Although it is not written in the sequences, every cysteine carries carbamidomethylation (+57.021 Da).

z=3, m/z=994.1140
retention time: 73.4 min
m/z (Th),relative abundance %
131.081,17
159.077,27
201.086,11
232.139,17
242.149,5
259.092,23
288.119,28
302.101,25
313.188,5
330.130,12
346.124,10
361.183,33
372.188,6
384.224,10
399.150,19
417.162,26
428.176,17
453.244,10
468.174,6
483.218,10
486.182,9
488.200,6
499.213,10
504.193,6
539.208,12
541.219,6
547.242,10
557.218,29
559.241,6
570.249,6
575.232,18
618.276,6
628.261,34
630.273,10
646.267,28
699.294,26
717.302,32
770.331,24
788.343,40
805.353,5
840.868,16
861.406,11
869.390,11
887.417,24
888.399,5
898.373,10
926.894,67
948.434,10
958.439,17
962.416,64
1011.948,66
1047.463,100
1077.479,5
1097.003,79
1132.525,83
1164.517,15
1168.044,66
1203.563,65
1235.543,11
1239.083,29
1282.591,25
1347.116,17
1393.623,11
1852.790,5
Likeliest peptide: SAEESAAAAVAVAGDASESAASESGEKADEGR (confident)
Mods: none | Molecular formula: C117H190N36O55 | Calculated mass: 2979.3177 Da | Bond coverage: 24 of 31
Assigned peaks: {"131.081": "a2", "159.077": "b2", "201.086": "int AE", "232.139": "y2", "242.149": "int AAV", "259.092": "int EE", "288.119": "b3", "302.101": "int DEG", "313.188": "int AAAV", "330.130": "int AEE", "346.124": "int EES", "361.183": "y3", "399.150": "b4-H2O", "417.162": "b4", "486.182": "b5-H2O", "504.193": "b5", "547.242": "y5", "557.218": "b6-H2O", "575.232": "b6", "618.276": "y12^2", "628.261": "b7-H2O", "646.267": "b7", "699.294": "b8-H2O", "717.302": "b8", "770.331": "b9-H2O", "788.343": "b9", "805.353": "y16^2", "840.868": "y17^2", "861.406": "y8", "869.390": "b10-H2O", "887.417": "b10", "898.373": "y18^2", "926.894": "y19^2", "948.434": "y9", "958.439": "b11", "962.416": "y20^2", "1011.948": "y21^2", "1047.463": "y22^2", "1077.479": "y10", "1097.003": "y23^2", "1132.525": "y24^2", "1164.517": "y11", "1168.044": "y25^2", "1203.563": "y26^2", "1235.543": "y12", "1239.083": "y27^2", "1282.591": "y28^2", "1347.116": "y29^2", "1393.623": "y14", "1852.790": "y19"}

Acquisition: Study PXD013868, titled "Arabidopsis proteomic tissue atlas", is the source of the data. The sample derives from Arabidopsis thaliana. Enzyme: trypsin. The mass spectrometer used was Q Exactive HF, with HCD as the fragmentation method.